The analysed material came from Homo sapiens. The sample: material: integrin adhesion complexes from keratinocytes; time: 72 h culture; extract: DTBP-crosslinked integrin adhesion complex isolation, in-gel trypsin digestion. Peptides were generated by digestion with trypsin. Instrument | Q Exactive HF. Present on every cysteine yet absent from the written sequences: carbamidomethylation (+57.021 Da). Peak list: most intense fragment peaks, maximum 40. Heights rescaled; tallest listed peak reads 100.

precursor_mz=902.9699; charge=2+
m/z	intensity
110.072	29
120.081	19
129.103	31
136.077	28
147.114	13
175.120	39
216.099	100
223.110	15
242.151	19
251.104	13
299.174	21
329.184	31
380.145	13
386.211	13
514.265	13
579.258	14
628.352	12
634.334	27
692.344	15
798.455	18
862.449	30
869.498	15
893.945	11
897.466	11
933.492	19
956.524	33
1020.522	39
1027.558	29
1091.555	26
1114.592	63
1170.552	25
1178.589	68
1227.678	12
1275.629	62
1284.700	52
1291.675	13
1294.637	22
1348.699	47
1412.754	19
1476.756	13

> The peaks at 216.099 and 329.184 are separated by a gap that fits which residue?
The difference is 113.085, which corresponds to leucine or isoleucine (L/I), residue mass 113.084.

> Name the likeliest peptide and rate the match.
SQLQGLSASAGLLEQM[Oxidation]R
Confidence: confident

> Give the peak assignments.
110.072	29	unknown
120.081	19	unknown
129.103	31	unknown
136.077	28	unknown
147.114	13	unknown
175.120	39	y1
216.099	100	b2
223.110	15	unknown
242.151	19	int(QL)
251.104	13	unknown
299.174	21	int(LQG)
329.184	31	b3
380.145	13	unknown
386.211	13	unknown
514.265	13	b5
579.258	14	y4
628.352	12	unknown
634.334	27	unknown
692.344	15	y5
798.455	18	y7-CH4SO
862.449	30	y7
869.498	15	unknown
893.945	11	unknown
897.466	11	unknown
933.492	19	y8
956.524	33	y9-CH4SO
1020.522	39	y9
1027.558	29	y10-CH4SO
1091.555	26	y10
1114.592	63	y11-CH4SO
1170.552	25	unknown
1178.589	68	y11
1227.678	12	y12-CH4SO
1275.629	62	unknown
1284.700	52	y13-CH4SO
1291.675	13	y12
1294.637	22	unknown
1348.699	47	y13
1412.754	19	y14-CH4SO
1476.756	13	y14